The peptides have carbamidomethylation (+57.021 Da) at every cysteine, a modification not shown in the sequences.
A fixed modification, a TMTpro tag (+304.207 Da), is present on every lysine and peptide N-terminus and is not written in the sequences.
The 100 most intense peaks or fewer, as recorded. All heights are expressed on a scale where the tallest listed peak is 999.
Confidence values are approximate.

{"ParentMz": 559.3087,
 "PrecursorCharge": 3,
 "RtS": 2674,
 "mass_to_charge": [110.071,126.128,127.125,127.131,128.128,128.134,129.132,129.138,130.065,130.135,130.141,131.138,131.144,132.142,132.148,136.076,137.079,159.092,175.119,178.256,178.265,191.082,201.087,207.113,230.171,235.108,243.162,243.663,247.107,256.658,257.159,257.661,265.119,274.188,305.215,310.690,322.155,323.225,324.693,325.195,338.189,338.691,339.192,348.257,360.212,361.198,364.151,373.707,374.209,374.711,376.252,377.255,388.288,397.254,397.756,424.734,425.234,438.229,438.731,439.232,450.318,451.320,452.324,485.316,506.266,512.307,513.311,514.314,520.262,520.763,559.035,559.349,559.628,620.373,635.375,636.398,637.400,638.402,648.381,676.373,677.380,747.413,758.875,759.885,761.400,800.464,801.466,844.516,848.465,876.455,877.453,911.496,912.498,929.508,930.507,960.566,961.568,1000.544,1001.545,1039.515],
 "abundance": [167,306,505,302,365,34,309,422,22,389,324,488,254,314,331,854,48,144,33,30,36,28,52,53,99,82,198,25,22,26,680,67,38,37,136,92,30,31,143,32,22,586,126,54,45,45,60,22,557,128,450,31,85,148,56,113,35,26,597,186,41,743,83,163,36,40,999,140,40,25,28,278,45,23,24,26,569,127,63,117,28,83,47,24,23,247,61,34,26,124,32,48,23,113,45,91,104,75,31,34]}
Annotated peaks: Imm-H at 110.071 | reporter ion at 126.128 | reporter ion at 127.125 | reporter ion at 127.131 | reporter ion at 128.128 | reporter ion at 128.134 | reporter ion at 129.132 | reporter ion at 129.138 | reporter ion at 130.135 | reporter ion at 130.141 | reporter ion at 131.138 | reporter ion at 131.144 | reporter ion at 132.142 | reporter ion at 132.148 | Imm-Y at 136.076 | Imm-Y iso1 at 137.079 | Imm-W at 159.092 | AE internal at 201.087 | YA-CO internal at 207.113 | YA internal at 235.108 | b2 2+ at 257.159 | b2 2+ iso1 at 257.661 | tag ion at 305.215 | y2-NH3 2+ at 310.690 | b3 2+ at 338.691 | b3 2+ iso1 at 339.192 | a1 at 348.257 | YAE internal at 364.151 | b4 2+ at 374.209 | b4 2+ iso1 at 374.711 | b1 at 376.252 | b1 iso1 at 377.255 | b5 2+ at 438.731 | b5 2+ iso1 at 439.232 | y1 at 451.320 | y1 iso1 at 452.324 | a2 at 485.316 | b2 at 513.311 | b2 iso1 at 514.314 | b6 2+ at 520.262 | b6 2+ iso1 at 520.763 | y2-NH3 at 620.373 | y2 at 637.400 | y2 iso1 at 638.402 | a3 at 648.381 | b3 at 676.373 | b3 iso1 at 677.380 | b4 at 747.413 | y3 at 800.464 | y3 iso1 at 801.466 | a5 at 848.465 | b5 at 876.455 | b5 iso1 at 877.453 | y4-H2O at 911.496 | y4-H2O iso1 at 912.498 | y4 at 929.508 | y4 iso1 at 930.507 | y5 at 1000.544 | y5 iso1 at 1001.545 | b6 at 1039.515
Peptide candidates:
  AHYAEYWK, 0.99
Molecular formula: C68[13C]14H116N14[15N]4O19
Bonds covered: 7 of 7
From protein: Enoyl-CoA delta isomerase 1, mitochondrial (Eci1, P42125)
Protein positions: 106-113
Taxon: Mus musculus
Observed mass: 1674.904 Da
Termini: one end was not made by the enzyme
Stretches of unproven order: none

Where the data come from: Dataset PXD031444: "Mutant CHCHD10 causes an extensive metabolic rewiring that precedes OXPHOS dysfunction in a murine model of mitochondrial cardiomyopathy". The sample analysed here came from Mus musculus. Sample conditions: material: heart. Protease: trypsin. Acquired on Orbitrap Fusion Lumos with HCD.